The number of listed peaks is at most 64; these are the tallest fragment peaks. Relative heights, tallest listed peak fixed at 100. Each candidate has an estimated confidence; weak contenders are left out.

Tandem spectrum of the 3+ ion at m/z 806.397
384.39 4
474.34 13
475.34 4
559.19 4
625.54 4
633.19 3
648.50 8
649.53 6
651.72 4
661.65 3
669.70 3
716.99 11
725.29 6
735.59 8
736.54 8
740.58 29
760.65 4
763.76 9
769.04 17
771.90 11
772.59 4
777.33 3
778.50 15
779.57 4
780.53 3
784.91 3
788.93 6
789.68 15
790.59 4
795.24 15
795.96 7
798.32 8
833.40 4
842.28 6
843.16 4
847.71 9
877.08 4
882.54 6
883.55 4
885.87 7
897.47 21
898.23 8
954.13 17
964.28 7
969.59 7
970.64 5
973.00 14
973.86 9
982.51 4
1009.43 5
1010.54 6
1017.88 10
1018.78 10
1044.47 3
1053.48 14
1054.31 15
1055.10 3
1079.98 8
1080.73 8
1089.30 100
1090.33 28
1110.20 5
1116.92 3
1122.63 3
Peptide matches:
1. LQAAQLPHTGVFGQSFSC(pam)PSDR - fairly confident, 90%
Precursor neutral mass: 2416.169 Da; Order taken from the database: L1-A3, Q5-L6, P7-V11, F12-Q14, P19-R22
Assignments: y(4) at 474.34; y(5) at 648.50; y(6) at 735.59; y(7) at 882.54; y(8) at 969.59; y(11)^2+ at 651.72; y(19)^2+ at 1053.48; b(4) at 384.39; b(6) at 625.54; b(11) at 1116.92; b(11)^2+ at 559.19; b(14)^2+ at 725.29; b(16)^2+ at 842.28; b(17)^2+ at 885.87; y(18)^2+ or b(10) at 1017.88; y(4) 13C at 475.34; y(7) 13C at 883.55; y(8) 13C at 970.64

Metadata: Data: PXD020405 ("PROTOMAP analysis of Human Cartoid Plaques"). Sample origin: Homo sapiens. The sample: material: carotid atherosclerotic plaque tissue; clinical group: carotid atherosclerosis; method: SDS-PAGE in-gel tryptic digest, label-free LC-MS/MS; fraction: gel band 5. The protease here was trypsin. For these spectra the fragmentation method was CID. MS2 resolution: low (0.5 m/z tolerance).